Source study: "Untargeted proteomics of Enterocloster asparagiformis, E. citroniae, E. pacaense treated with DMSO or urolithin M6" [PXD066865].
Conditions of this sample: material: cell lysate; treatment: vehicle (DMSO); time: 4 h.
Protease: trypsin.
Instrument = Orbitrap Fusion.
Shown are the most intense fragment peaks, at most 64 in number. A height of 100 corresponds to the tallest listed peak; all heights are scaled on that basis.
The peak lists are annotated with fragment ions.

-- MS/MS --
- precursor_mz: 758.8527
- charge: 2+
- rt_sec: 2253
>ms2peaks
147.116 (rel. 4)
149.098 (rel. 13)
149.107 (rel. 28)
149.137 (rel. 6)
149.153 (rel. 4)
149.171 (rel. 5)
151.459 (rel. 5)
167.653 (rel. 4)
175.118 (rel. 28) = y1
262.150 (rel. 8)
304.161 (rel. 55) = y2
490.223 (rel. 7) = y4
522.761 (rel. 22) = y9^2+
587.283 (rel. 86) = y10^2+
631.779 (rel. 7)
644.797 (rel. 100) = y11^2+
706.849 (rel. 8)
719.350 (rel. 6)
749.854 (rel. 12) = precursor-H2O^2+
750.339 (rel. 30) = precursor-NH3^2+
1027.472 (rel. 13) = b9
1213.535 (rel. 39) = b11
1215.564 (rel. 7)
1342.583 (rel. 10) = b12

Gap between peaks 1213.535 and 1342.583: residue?
Peak-to-peak difference 129.048; matches glutamate (E), residue mass 129.043.

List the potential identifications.
1) IDDEANNVRGEER [99%]

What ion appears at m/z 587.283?
m/z 587.283 is y10^2+: the last 10 residues (EANNVRGEER), charge 2+.

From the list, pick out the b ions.
b9, b11 and b12.

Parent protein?
butyrate kinase (ackA, C0D054, [Clostridium] asparagiforme), residues 355 to 367; it is shared, with other genes numbering 1.

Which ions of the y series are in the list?
y1, y2, y4, y9, y10 and y11.